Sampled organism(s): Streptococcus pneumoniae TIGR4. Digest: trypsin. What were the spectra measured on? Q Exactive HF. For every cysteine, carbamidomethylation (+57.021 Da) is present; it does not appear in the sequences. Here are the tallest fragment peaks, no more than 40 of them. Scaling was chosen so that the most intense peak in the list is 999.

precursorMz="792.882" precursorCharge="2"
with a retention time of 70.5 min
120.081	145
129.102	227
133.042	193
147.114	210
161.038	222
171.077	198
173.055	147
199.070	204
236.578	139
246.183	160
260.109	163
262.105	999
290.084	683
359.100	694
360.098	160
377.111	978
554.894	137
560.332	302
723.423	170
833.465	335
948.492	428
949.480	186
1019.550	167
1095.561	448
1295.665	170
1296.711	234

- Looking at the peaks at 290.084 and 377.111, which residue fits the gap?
  The step is 87.027; serine (S) has residue mass 87.032 and matches it.

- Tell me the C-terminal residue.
  It is lysine (K).

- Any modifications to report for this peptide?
  No modification to report.

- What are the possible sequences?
  1) CESLFDSSVNSIVK (secure, 99%)

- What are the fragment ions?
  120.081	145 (F immonium)
129.102	227 (y1-H2O)
133.042	193 (a1)
147.114	210 (y1)
161.038	222 (?)
171.077	198 (?)
173.055	147 (?)
199.070	204 (?)
236.578	139 (?)
246.183	160 (y2)
260.109	163 (?)
262.105	999 (?)
290.084	683 (b2)
359.100	694 (b3-H2O)
360.098	160 (?)
377.111	978 (b3)
554.894	137 (?)
560.332	302 (y5)
723.423	170 (?)
833.465	335 (y8)
948.492	428 (y9)
949.480	186 (?)
1019.550	167 (?)
1095.561	448 (y10)
1295.665	170 (y12)
1296.711	234 (?)

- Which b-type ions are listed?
  b2 and b3.